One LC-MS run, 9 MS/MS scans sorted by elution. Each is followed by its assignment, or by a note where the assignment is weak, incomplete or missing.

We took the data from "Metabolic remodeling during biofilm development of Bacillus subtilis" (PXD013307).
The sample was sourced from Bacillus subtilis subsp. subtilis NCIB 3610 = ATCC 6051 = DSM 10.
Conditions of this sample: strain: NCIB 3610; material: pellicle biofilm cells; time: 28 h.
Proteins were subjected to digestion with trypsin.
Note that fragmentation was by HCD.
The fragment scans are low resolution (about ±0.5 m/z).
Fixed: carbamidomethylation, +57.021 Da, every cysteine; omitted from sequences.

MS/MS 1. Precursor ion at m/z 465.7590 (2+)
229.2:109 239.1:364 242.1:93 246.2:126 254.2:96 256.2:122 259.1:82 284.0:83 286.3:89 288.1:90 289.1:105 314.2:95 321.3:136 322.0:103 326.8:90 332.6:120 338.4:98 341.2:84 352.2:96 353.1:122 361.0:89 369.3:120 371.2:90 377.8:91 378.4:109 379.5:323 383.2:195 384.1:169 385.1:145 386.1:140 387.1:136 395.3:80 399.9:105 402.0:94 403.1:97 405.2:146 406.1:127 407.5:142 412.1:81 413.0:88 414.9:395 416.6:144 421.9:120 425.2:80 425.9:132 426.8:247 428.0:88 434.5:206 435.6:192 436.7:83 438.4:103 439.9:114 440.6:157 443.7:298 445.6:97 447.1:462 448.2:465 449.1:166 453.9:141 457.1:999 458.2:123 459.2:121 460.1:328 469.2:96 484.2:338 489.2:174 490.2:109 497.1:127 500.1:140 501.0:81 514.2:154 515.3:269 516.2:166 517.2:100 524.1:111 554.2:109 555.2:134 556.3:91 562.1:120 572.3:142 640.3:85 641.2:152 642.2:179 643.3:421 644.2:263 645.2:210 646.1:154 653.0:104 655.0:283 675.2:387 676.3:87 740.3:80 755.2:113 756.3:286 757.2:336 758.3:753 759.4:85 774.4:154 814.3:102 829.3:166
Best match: VRLDGNTR
Confidence in the match: 80%
Peak labels:
239.1: b2-NH3
259.1: y2-NH3
341.2: a3
447.1: y4
484.2: b4
562.1: y5
675.2: y6
676.3: y6 iso1
756.3: b7

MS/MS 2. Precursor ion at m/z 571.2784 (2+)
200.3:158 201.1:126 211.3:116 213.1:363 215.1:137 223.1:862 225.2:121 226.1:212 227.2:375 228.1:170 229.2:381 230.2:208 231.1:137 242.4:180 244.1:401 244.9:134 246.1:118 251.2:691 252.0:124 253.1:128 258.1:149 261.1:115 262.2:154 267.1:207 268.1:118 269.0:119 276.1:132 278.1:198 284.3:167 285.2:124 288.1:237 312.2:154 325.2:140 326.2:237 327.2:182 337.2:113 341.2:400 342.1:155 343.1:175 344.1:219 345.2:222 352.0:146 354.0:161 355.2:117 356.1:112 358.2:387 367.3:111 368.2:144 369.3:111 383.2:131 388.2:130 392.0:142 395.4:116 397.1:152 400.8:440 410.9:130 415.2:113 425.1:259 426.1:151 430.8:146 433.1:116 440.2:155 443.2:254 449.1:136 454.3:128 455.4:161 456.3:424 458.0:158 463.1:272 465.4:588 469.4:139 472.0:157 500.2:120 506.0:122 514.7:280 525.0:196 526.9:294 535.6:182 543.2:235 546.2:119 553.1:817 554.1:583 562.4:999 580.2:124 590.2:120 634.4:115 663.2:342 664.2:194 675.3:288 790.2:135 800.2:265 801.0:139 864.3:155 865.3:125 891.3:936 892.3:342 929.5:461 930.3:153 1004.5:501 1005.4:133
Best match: HLTDEEIER
Confidence in the match: 40%
Peak labels:
223.1: a2
251.2: b2
352.0: b3
546.2: y4
562.4: precursor-H2O++
675.3: y5
790.2: y6
891.3: y7
892.3: y7 iso1
1004.5: y8
1005.4: y8 iso1

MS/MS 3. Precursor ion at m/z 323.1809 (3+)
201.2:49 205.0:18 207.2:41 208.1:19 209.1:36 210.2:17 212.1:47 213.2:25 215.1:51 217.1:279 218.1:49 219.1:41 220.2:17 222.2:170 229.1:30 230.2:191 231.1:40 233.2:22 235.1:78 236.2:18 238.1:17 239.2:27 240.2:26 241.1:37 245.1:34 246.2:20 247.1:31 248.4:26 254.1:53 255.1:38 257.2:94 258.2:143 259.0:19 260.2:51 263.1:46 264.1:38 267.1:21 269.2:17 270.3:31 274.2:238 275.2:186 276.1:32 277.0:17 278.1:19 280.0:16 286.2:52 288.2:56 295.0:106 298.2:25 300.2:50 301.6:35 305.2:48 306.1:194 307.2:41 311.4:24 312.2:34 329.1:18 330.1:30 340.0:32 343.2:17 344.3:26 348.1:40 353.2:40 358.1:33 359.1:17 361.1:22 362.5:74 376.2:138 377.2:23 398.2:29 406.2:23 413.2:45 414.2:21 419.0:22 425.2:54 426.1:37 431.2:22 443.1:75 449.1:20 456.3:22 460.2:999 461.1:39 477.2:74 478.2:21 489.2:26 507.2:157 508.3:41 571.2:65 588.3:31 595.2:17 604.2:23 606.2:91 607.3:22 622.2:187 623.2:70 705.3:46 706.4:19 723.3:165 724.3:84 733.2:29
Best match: no confident match

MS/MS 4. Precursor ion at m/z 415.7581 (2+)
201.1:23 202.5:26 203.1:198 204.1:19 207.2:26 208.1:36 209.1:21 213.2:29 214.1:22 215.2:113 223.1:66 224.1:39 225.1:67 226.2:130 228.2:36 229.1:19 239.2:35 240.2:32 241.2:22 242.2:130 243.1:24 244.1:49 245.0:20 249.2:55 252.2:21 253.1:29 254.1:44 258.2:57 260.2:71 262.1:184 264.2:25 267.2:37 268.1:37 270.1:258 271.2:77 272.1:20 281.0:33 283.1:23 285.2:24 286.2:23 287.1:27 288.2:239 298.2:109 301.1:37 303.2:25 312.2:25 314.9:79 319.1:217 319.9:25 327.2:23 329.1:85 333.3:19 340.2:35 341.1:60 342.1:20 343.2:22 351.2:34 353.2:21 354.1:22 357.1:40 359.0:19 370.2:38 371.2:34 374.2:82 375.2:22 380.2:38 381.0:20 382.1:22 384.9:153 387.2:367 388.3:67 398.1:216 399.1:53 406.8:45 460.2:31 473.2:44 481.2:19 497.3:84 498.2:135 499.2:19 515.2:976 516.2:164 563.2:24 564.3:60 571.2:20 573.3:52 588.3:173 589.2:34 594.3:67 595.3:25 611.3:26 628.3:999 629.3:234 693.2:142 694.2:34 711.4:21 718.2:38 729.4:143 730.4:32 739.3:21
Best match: TTIQVLR
Confidence in the match: 85%
Elemental formula: C36H67N11O11; Calculated mass: 829.5022 Da; Order not fixed by the main ion series: V5-R7
Peak labels:
203.1: b2
270.1: y2-H2O
288.2: y2 or a3
298.2: b3-H2O
370.2: y3-NH3
387.2: y3
388.3: y3 iso1
497.3: y4-H2O
498.2: y4-NH3
499.2: y4-NH3 iso1
515.2: y4
516.2: y4 iso1
628.3: y5
629.3: y5 iso1
729.4: y6
730.4: y6 iso1

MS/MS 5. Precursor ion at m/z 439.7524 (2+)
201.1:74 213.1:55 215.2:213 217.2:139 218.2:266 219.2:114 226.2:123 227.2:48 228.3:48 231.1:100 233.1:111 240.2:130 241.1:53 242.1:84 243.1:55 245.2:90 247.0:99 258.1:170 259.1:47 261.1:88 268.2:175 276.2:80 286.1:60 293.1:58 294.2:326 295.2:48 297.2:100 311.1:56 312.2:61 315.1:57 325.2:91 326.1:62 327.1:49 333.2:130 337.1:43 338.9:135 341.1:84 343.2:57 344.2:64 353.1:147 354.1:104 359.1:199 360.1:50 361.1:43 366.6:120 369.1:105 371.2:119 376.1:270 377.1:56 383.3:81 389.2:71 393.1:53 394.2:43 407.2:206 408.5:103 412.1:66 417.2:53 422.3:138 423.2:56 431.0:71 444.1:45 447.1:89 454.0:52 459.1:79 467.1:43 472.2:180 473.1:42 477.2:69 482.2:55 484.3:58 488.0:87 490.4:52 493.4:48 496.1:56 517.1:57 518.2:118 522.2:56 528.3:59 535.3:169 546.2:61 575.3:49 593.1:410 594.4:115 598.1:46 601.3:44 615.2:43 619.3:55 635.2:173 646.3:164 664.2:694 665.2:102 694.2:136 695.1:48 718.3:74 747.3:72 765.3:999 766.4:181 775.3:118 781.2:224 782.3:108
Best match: LTEQLFK
Confidence in the match: 80%
Peak labels:
215.2: b2
276.2: y2-H2O
294.2: y2
344.2: b3
383.3: y6++
389.2: y3-H2O
407.2: y3
472.2: b4
473.1: b4 iso1
535.3: y4
664.2: y5
665.2: y5 iso1
765.3: y6
766.4: y6 iso1

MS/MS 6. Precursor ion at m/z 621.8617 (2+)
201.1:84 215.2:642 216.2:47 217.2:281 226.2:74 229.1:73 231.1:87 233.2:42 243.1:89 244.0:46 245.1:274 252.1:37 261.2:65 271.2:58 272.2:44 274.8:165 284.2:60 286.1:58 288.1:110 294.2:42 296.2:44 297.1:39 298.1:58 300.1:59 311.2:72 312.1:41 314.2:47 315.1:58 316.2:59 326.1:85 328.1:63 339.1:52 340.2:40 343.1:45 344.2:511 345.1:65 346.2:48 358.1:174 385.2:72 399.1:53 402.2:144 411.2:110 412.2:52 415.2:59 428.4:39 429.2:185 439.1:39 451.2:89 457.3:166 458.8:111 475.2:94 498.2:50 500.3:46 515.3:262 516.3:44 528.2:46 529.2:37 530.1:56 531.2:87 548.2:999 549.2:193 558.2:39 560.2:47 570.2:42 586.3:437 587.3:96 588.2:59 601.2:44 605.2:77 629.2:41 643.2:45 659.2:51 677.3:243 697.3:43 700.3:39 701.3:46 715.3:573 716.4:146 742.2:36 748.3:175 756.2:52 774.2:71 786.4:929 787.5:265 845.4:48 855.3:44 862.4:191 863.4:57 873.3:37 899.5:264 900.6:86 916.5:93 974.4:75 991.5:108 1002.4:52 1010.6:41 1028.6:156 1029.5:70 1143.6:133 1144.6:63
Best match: no confident match

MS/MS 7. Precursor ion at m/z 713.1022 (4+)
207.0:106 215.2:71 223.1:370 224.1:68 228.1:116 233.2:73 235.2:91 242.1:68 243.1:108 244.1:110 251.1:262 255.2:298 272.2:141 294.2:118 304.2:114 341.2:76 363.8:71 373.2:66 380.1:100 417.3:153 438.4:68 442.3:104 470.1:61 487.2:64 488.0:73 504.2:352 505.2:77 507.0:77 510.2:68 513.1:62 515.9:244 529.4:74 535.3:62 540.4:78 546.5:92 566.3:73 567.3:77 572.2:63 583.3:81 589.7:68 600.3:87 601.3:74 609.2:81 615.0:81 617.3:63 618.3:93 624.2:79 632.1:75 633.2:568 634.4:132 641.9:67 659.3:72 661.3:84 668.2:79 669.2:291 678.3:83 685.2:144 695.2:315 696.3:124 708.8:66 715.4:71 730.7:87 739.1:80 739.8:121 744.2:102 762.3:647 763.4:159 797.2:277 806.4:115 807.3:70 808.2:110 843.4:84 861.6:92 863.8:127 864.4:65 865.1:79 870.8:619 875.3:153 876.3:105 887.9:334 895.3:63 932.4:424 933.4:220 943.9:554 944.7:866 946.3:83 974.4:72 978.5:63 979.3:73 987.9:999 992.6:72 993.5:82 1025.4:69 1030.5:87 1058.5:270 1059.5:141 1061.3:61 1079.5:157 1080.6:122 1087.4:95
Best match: EDALDFALWKAAKEGEISWDSPWGK
Confidence in the match: 40%
Peak labels:
244.1: y4++
487.2: y4
730.7: b13++
744.2: b7-H2O
762.3: b7
763.4: b7 iso1
875.3: y7 or b8
887.9: b16++
944.7: b17++
987.9: y17++ or b18++
1058.5: y9-NH3
1059.5: y9-NH3 iso1
1061.3: b9

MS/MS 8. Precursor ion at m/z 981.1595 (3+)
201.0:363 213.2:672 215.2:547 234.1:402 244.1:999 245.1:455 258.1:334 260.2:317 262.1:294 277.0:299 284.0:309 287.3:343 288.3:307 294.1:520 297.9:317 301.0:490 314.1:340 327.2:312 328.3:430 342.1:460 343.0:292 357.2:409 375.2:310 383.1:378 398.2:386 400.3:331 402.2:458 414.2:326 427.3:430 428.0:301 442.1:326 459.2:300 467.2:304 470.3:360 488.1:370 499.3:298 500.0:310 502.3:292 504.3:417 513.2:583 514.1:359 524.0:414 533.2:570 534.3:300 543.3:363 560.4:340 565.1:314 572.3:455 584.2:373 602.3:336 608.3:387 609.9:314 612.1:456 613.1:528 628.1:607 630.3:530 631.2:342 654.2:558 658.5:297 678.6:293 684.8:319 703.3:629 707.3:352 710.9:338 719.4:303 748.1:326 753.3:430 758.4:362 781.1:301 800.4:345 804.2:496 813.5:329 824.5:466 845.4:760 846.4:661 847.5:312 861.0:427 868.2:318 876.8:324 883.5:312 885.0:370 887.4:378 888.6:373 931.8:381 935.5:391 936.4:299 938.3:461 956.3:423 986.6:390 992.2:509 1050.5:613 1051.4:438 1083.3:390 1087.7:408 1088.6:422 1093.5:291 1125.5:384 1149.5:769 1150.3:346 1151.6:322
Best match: no peptide assigned

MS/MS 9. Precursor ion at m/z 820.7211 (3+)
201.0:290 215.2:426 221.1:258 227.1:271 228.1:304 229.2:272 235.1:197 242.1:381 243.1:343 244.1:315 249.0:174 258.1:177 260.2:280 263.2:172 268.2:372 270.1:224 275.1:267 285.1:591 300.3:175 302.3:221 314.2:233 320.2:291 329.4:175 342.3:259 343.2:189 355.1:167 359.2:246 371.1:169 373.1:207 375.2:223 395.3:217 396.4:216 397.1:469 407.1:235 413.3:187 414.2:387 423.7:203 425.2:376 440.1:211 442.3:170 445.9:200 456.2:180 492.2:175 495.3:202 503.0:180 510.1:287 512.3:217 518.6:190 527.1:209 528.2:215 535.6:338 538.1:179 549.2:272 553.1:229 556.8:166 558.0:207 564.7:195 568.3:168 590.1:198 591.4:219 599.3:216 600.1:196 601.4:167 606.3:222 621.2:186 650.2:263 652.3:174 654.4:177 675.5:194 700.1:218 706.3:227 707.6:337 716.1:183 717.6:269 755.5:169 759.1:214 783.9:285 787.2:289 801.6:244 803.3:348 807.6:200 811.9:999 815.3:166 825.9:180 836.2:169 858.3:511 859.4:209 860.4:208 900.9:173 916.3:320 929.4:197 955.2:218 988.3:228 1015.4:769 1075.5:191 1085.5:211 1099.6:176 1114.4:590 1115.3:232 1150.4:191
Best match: none found